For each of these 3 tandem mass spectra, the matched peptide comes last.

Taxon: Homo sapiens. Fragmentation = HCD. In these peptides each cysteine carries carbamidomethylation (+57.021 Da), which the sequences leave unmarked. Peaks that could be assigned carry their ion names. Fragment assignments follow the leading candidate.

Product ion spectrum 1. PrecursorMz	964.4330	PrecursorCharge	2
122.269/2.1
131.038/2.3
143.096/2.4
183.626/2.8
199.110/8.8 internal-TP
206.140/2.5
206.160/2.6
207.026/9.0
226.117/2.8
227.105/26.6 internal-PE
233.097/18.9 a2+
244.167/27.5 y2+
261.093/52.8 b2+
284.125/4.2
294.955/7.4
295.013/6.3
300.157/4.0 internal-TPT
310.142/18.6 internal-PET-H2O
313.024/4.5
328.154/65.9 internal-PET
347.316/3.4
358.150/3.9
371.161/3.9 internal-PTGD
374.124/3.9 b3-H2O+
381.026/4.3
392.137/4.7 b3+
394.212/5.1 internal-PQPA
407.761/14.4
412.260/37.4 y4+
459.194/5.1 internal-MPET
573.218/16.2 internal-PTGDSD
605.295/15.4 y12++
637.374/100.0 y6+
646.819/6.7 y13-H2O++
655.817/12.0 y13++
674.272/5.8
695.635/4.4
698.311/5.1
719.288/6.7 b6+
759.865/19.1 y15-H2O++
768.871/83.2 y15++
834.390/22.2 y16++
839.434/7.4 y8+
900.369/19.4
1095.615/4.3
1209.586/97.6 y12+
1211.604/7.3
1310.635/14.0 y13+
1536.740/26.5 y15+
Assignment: EMMPETPTGDSDPQPAPK
How sure: 90%
Mods: none | Precursor error: +9.1 ppm

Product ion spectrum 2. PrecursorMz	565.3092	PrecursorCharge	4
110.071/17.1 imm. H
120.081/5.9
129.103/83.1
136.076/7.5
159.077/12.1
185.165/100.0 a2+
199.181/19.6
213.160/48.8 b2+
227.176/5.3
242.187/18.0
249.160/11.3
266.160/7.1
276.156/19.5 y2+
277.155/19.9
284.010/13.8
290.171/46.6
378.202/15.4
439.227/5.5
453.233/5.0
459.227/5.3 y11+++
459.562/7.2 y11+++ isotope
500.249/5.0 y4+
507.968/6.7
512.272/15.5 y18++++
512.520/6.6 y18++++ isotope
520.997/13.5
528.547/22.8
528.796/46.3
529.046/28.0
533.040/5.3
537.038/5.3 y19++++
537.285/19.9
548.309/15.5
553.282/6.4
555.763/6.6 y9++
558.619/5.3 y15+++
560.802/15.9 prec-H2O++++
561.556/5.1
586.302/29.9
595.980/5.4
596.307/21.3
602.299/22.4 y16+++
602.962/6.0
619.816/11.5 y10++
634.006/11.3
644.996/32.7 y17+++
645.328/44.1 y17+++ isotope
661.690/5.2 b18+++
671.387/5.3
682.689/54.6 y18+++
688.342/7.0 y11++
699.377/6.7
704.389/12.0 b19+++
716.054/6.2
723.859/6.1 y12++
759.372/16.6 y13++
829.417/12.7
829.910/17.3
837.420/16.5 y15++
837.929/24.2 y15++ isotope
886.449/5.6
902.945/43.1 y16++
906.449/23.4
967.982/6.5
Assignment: LVIKMGVAAHKKSHEESHKE
How sure: 99%
Mods: none | Precursor error: +3.3 ppm

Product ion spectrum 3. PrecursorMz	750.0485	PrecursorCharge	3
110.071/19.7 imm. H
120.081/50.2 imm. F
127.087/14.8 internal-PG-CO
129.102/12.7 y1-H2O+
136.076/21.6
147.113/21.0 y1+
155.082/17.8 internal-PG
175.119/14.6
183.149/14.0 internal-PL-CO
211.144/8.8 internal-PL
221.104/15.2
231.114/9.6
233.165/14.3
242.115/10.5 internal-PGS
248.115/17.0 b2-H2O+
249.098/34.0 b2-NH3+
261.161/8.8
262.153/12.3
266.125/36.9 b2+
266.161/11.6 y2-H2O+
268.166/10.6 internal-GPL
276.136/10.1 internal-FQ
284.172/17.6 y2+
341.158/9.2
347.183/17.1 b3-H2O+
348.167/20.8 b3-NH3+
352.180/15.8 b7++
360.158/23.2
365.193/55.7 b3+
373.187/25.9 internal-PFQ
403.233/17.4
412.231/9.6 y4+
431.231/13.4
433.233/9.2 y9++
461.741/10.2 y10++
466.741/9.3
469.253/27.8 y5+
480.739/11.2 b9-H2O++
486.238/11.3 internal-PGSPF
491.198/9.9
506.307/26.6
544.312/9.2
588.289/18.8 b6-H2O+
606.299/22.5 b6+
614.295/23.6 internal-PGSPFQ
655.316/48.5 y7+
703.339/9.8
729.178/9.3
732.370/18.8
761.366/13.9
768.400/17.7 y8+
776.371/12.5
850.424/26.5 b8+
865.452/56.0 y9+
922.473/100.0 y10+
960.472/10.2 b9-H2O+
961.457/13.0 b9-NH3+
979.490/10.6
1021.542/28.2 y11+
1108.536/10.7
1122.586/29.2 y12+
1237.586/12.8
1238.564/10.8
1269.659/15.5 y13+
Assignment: QHVPGSPFQFTVGPLGEGGAHK selected as M+1
How sure: 90%
Mods: none